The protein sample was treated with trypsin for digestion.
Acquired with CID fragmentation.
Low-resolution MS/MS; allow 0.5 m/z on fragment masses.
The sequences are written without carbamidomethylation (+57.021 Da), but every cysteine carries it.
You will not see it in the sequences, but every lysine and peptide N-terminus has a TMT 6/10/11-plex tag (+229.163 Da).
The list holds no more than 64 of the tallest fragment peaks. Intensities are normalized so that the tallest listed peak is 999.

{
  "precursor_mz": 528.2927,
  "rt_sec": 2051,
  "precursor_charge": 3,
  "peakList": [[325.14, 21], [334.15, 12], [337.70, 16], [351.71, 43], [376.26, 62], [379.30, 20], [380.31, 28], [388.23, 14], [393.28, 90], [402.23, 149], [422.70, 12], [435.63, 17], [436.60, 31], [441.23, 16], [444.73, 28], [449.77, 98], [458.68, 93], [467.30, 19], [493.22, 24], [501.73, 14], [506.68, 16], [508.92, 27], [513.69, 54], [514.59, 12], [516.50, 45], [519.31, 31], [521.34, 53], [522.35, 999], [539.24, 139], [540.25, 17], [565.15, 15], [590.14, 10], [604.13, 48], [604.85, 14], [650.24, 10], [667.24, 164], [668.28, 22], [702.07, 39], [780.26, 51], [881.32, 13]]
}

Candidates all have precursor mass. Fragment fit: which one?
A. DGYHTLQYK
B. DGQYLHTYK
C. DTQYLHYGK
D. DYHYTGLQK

Candidate A, DGYHTLQYK. Matched b and y ion counts: 14 for A, 5 for B, 2 for C and 5 for D.

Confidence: 0.99
Peak labels: 351.71: b4++ | 376.26: y1 | 393.28: b5-H2O++ | 402.23: b5++ or b2 | 449.77: b6-H2O++ | 458.68: b6++ | 513.69: b7-H2O++ | 521.34: y2-H2O | 522.35: precursor-H2O+++ | 539.24: y2 | 540.25: y2 iso1 | 604.13: b8++ | 667.24: y3 | 668.28: y3 iso1 | 702.07: b4 | 780.26: y4